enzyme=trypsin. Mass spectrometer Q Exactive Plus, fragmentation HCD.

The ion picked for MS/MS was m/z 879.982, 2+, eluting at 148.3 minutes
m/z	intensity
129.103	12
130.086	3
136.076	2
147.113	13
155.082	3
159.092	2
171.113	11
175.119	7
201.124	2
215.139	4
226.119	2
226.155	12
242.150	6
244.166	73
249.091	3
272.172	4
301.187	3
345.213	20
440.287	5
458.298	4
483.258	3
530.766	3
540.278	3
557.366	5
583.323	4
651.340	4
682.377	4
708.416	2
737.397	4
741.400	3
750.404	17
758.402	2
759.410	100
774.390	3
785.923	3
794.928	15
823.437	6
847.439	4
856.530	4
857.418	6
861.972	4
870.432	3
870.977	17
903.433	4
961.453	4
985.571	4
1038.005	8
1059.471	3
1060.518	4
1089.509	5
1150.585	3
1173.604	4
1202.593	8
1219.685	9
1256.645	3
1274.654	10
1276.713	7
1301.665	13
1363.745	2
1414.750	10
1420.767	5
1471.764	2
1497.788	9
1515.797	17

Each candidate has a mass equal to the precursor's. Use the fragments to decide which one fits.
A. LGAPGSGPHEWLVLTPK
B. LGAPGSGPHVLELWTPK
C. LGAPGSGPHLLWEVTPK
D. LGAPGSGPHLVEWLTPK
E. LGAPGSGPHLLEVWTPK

A

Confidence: 99%
Fragment assignments:
* 129.10 = y1-H2O
* 130.09 = y1-NH3
* 147.11 = y1
* 155.08 = int(PG)
* 159.09 = immonium W
* 171.11 = b2
* 215.14 = int(LT)
* 226.12 = int(GAP)
* 226.16 = y2-H2O
* 242.15 = b3
* 244.17 = y2
* 345.21 = y3
* 440.29 = y4-H2O
* 458.30 = y4
* 483.26 = b6
* 540.28 = b7
* 557.37 = y5
* 651.34 = b13²⁺
* 682.38 = y12²⁺
* 750.40 = y14-H2O²⁺
* 758.40 = b15²⁺
* 759.41 = y14²⁺
* 774.39 = b9
* 785.92 = y15-H2O²⁺
* 794.93 = y15²⁺
* 823.44 = y16²⁺
* 856.53 = y7
* 870.98 = p-H2O²⁺
* 903.43 = b10
* 985.57 = y8
* 1089.51 = b11
* 1202.59 = b12
* 1219.69 = y10
* 1276.71 = y11
* 1301.67 = b13
* 1363.75 = y12
* 1414.75 = b14
* 1420.77 = y13
* 1497.79 = b15-H2O
* 1515.80 = b15